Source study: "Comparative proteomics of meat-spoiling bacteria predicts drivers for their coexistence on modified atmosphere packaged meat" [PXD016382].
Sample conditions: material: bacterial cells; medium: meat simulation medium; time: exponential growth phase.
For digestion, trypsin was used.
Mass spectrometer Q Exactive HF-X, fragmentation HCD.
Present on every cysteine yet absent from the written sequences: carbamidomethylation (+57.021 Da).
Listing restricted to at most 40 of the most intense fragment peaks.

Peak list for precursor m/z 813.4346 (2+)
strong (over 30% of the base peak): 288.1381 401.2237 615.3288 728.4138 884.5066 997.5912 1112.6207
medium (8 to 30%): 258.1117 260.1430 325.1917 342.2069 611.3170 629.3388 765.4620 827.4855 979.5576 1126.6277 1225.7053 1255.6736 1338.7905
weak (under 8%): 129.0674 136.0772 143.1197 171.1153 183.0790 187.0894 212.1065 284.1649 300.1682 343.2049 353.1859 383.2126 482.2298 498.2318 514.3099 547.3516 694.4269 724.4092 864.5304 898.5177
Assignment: EAGLEFDVAFTSVLK
Assignment confidence: probable
Not ruled out: -
Modified residues: none; Mass error: +12.2 ppm; Cleavages seen: 8 of 14; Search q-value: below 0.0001; Species: Carnobacterium divergens; Residues whose order the peaks leave open: E1-G3, T11-K15
Assignments:
| m/z | ion |
|---|---|
| 1126.6277 | y(10)+ |
| 1255.6736 | y(11)+ |
| 765.4620 | y(7)+ |
| 979.5576 | y(9)+ |
| 258.1117 | b(3)+ |
| 353.1859 | b(4)-H2O+ |
| 864.5304 | y(8)+ |
| 694.4269 | y(6)+ |
| 547.3516 | y(5)+ |
| 482.2298 | b(5)-H2O+ |
| 183.0790 | b(2)-H2O+ |
Probably co-isolated: TWLLDIGVLPSAQGR, 2+, precursor 813.47. Ions: b(2)+ 288.1381, b(3)+ 401.2237, b(4)+ 514.3099, y(6)+ 615.3288, b(5)+ 629.3388, y(7)+ 728.4138, y(8)+ 827.4855, y(9)+ 884.5066, b(8)+ 898.5177, y(10)+ 997.5912, y(11)+ 1112.6207, y(12)+ 1225.7053, y(13)+ 1338.7905